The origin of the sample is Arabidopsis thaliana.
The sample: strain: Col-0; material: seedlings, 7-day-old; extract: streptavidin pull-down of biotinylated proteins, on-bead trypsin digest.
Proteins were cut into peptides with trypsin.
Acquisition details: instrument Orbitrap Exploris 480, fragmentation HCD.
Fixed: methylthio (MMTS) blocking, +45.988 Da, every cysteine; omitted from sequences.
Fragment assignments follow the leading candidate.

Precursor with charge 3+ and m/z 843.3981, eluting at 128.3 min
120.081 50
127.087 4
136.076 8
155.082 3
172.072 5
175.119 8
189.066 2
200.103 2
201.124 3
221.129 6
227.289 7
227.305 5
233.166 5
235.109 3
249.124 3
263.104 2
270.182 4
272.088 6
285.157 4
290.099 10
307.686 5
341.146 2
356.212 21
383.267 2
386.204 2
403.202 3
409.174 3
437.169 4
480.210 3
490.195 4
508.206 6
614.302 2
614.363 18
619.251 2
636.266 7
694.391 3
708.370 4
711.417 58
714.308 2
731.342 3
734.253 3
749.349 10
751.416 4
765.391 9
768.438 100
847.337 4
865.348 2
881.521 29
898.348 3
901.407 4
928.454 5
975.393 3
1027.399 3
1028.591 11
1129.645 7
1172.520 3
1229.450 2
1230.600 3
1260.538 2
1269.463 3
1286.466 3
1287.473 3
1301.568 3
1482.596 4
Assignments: 175.119 is y1, 614.363 is y6, 307.686 is y6++, 711.417 is y7, 356.212 is y7++, 768.438 is y8, 881.521 is y9, 1028.591 is y10, 1129.645 is y11, 290.099 is b3, 437.169 is b4, 508.206 is b5, 636.266 is b6, 749.349 is b7, 898.348 is b8, 1027.399 is b9, 1229.450 is b11, 1286.466 is b12, 694.391 is y7-NH3, 272.088 is b3-H2O, 490.195 is b5-H2O, 731.342 is b7-H2O, 1482.596 is b14-H2O, 409.174 is a4, 480.210 is a5, 127.087 is GP-CO internal, 155.082 is GP internal, 200.103 is AQ internal, 221.129 is TF-CO internal, 235.109 is DF-CO internal, 249.124 is TF internal, 263.104 is DF internal, 120.081 is Imm-F, 1287.473 is b12 M+1
Proposed peptides: {"SSDFAQLCEDSGLTFIGPPASAIR": 0.99}
Molecular formula: C109H170N28O37S2 | Calculated mass: 2527.1723 Da | Precursor mass error: +0.1 ppm | Matched intensity: 79% | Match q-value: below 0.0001 | Termini: one end was not made by the enzyme | Residues whose order the peaks leave open: S1-D3, D10-S11, P19-I23